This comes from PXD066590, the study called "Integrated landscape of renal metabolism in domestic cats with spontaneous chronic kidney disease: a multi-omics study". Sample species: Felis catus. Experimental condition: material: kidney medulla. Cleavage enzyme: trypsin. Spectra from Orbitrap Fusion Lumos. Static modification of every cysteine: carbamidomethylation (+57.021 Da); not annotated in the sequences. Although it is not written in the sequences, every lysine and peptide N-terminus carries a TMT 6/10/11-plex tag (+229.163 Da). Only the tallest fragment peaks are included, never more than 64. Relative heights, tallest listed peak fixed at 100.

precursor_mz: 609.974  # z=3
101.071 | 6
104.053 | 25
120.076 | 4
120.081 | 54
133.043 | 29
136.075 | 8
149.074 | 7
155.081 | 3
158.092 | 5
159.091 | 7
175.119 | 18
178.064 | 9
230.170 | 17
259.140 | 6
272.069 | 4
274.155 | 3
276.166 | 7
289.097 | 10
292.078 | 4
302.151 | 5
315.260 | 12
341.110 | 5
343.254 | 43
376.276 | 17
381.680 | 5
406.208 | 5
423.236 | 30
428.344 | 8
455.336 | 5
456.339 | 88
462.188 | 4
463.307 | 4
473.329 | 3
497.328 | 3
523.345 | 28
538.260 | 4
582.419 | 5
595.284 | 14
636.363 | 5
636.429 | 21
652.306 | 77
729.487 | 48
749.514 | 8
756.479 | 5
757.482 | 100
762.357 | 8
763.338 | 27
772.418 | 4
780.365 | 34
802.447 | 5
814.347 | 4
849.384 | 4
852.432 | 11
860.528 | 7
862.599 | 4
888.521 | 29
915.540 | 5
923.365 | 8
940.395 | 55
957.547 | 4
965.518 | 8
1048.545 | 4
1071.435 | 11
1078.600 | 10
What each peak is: y1 +R (175.119), y2 +T (276.166), y3 +F (423.236), y4 +D (538.260), y5 +G (595.284), y6 +G (652.306), y7 +Q (780.365), y8 +C (940.395), y9 +M (1071.435), b1 +I (343.254), b2 +I (456.339), b5 +PGF (757.482), b6 +M (888.521), b7 +C (1048.545), y1-NH3 (158.092), y2-NH3 (259.140), y3-NH3 (406.208), y7-H2O (762.357), y7-NH3 (763.338), y7-H2O 2+ (381.680), y8-NH3 (923.365), y8-NH3 2+ (462.188), a1 (315.260), a2 (428.344), a5 (729.487), a6 (860.528), int PG (155.081), int CQ (289.097), int MC (292.078), int PGF (302.151), imm Q (101.071), imm M (104.053), imm F (120.081), imm C(cam) (133.043), intact tag (230.170)
First choice: IIPGFMCQGGDFTR
P(correct): 99%
Other contenders: n/a
Backbone bonds with an ion: 11 of 13 | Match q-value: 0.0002 | Neutral mass: 1826.900 Da | Residues the ladder does not order: P3-F5